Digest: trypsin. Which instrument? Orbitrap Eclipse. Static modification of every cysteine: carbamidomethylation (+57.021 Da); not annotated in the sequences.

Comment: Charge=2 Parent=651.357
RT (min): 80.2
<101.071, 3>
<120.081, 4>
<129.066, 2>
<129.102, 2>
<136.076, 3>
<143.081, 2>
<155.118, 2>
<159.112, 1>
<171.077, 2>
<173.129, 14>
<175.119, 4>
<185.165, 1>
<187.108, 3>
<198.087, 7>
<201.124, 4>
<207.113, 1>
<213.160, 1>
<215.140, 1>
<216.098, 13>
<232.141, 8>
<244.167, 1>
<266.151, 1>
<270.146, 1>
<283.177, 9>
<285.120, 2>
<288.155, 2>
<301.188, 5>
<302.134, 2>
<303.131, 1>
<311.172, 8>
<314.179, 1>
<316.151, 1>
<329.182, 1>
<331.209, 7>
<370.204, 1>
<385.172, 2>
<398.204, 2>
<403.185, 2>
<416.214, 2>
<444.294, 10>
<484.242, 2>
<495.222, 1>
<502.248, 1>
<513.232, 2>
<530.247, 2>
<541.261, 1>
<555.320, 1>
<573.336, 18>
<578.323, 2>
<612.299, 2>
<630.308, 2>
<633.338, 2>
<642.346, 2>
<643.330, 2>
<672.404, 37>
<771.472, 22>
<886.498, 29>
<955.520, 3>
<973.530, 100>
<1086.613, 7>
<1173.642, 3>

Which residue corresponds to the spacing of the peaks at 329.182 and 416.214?
The gap is 87.032, which matches serine (S), residue mass 87.032.

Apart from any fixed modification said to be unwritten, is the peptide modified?
Negative.

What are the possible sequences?
GASISDVVEIVGR
Certainty: 99%

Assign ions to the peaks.
| m/z | ion |
|---|---|
| 175.119 | y1+ +R |
| 232.141 | y2+ +G |
| 331.209 | y3+ +V |
| 444.294 | y4+ +I |
| 573.336 | y5+ +E |
| 672.404 | y6+ +V |
| 771.472 | y7+ +V |
| 886.498 | y8+ +D |
| 973.530 | y9+ +S |
| 1086.613 | y10+ +I |
| 1173.642 | y11+ +S |
| 129.066 | b2+ +GA |
| 216.098 | b3+ +S |
| 329.182 | b4+ +I |
| 416.214 | b5+ +S |
| 630.308 | b7+ +DV |
| 314.179 | y3-NH3+ |
| 555.320 | y5-H2O+ |
| 955.520 | y9-H2O+ |
| 578.323 | y11-H2O++ |
| 198.087 | b3-H2O+ |
| 311.172 | b4-H2O+ |
| 398.204 | b5-H2O+ |
| 513.232 | b6-H2O+ |
| 612.299 | b7-H2O+ |
| 101.071 | a2+ |
| 301.188 | a4+ |
| 642.346 | precursor-H2O++ |
| 173.129 | internal SI-CO |
| 185.165 | internal IV-CO |
| 201.124 | internal SI |
| 213.160 | internal IV |
| 270.146 | internal SIS-H2O |
| 288.155 | internal SIS |
| 302.134 | internal SDV |
| 316.151 | internal ISD |
| 403.185 | internal SISD |

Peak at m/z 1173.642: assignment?
m/z 1173.642 is labelled y11+, which refers to the last 11 residues (SISDVVEIVGR), charge 1+.